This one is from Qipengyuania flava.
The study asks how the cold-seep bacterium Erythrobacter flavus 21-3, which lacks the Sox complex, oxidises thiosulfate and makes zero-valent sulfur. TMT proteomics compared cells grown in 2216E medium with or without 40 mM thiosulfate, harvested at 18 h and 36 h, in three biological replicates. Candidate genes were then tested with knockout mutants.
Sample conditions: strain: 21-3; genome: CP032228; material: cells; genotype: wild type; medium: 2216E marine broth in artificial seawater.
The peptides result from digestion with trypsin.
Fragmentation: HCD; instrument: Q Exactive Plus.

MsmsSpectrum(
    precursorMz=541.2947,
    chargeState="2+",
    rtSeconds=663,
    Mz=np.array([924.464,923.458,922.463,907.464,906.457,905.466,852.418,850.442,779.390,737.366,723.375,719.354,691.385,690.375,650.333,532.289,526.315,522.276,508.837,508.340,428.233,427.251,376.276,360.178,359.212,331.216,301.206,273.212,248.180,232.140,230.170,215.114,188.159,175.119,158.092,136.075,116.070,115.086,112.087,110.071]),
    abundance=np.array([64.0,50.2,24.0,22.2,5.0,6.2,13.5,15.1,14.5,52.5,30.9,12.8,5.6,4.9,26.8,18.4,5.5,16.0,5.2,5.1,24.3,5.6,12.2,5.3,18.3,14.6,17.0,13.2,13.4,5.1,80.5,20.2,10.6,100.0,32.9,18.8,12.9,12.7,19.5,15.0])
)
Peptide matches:
1) (tmt)-EYQSIGR	near certain, 99%
Monoisotopic mass: 1080.5767 Da
Intensity explained: 59%
Measured neutral mass: 1080.575 Da
Order taken from the database: none
Assigned peaks:
m/z 175.119: y1 +R
m/z 232.140: y2 +G
m/z 723.375: y6
m/z 359.212: b1 +(tmt)-E
m/z 522.276: b2 +Y
m/z 650.333: b3 +Q
m/z 737.366: b4 +S
m/z 850.442: b5 +I
m/z 907.464: b6 +G
m/z 158.092: y1-NH3
m/z 215.114: y2-NH3
m/z 719.354: b4-H2O
m/z 331.216: a1
m/z 532.289: precursor-H2O++
m/z 112.087: imm R-NH3
m/z 136.075: imm Y
m/z 230.170: cleaved tag